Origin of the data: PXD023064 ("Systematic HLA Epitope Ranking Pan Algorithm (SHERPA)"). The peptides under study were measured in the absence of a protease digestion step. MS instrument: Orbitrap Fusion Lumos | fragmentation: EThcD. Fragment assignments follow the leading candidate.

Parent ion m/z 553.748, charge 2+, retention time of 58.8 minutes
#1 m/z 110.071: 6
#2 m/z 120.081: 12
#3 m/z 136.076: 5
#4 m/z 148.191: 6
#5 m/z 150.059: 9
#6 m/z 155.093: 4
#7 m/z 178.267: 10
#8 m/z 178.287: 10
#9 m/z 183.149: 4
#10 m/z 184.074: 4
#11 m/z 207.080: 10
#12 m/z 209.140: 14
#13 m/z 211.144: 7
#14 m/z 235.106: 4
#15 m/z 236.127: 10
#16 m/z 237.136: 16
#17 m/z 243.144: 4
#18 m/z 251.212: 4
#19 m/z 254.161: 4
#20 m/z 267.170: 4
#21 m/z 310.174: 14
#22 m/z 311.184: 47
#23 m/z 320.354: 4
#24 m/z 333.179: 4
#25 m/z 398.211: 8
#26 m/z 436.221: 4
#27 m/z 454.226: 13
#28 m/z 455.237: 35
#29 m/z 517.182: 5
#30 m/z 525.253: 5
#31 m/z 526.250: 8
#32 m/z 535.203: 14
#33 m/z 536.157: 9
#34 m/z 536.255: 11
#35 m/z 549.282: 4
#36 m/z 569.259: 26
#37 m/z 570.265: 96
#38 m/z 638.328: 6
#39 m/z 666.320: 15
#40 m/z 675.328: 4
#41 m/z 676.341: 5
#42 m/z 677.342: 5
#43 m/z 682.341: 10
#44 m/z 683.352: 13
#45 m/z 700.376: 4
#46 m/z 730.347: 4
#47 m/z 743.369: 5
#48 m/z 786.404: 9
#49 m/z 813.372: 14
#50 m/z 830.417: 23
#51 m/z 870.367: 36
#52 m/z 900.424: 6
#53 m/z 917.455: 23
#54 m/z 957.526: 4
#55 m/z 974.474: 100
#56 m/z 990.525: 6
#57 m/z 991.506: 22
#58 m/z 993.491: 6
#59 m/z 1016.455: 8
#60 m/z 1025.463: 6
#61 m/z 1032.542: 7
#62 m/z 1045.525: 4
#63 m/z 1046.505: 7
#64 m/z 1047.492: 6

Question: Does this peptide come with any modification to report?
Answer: No modifications to list.

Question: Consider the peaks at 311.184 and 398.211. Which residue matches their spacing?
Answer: Subtraction gives 87.027, which matches the residue mass of serine (S) (87.032).

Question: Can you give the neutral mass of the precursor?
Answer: Evaluating 2 × (m/z − 1.00728) gives 1105.481 Da.

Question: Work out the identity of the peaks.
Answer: {"110.071": "imm. H", "120.081": "imm. F", "150.059": "y1", "155.093": "c1", "207.080": "y2", "209.140": "a2", "237.136": "b2", "254.161": "c2", "310.174": "c3-H", "311.184": "c3", "398.211": "c4", "454.226": "c5-H", "455.237": "c5", "536.255": "y5-H2O", "569.259": "c6-H", "570.265": "c6", "638.328": "a7", "666.320": "b7", "682.341": "c7-H", "683.352": "c7", "830.417": "c8", "870.367": "y9", "900.424": "b9", "917.455": "c9", "974.474": "c10"}

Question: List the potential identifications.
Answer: {"HVGSGDLFSGM": "99%"}

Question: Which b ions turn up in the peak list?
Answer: b2, b7 and b9.

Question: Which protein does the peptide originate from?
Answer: CDC42 small effector protein 2 (CDC42SE2, Q9NRR3), residues 40 to 50.

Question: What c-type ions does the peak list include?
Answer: c1, c2, c3, c4, c5, c6, c7, c8, c9 and c10.